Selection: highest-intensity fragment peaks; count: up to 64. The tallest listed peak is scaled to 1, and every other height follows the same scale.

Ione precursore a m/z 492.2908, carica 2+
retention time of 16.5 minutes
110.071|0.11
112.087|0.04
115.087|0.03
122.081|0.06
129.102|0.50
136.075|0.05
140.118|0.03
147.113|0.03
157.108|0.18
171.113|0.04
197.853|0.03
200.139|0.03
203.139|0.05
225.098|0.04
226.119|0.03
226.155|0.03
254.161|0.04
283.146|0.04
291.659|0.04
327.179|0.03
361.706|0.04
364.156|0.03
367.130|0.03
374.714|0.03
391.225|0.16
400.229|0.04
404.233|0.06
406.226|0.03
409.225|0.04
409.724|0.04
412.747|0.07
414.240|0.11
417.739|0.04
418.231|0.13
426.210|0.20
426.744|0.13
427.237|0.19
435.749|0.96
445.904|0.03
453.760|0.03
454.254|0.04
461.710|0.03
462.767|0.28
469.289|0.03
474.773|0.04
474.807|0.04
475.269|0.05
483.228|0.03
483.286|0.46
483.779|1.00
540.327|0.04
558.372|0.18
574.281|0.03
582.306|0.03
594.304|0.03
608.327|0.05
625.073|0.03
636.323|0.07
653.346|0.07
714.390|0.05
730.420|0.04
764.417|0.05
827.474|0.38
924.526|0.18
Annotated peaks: 203.14 (y2 +AL), 558.37 (y5 +RAK), 730.42 (y7 +GD), 827.47 (y8 +P), 414.24 (y8^2), 254.16 (b2 +RP), 426.21 (b4 +GD), 582.31 (b5 +R), 291.66 (b5^2), 653.35 (b6 +A), 327.18 (b6^2), 391.23 (b7^2 +K), 426.74 (b8^2 +A), 283.15 (b5-NH3^2), 636.32 (b6-NH3), 764.42 (b7-NH3), 417.74 (b8-H2O^2), 418.23 (b8-NH3^2), 483.29 (prec-H2O^2), 483.78 (prec-NH3^2), 200.14 (internal AK), 112.09 (immonium R-NH3)
Proposed peptide: RPGDRAKAL
Posterior probability: 99%
Modifications: none
Chemical formula: C41H74N16O12
Calculated mass: 982.5672 Da
Precursor mass error: -0.2 ppm
Backbone bonds with an ion: 7 of 8
Protein: Mitogen-activated protein kinase kinase kinase 6 (MAP3K6, O95382)
Organism: Homo sapiens
Neutral mass: 982.567 Da
Order not fixed by the main ion series: G3-D4

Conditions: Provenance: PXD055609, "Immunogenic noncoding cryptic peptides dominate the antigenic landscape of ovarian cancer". The material is from Homo sapiens. Recorded for this sample: clinical group: metastatic ovarian cancer; extract: HLA class I immunopeptidome. The spectra come from peptides that were not subjected to protease digestion. The mass spectrometer used was Orbitrap Eclipse, with HCD as the fragmentation method.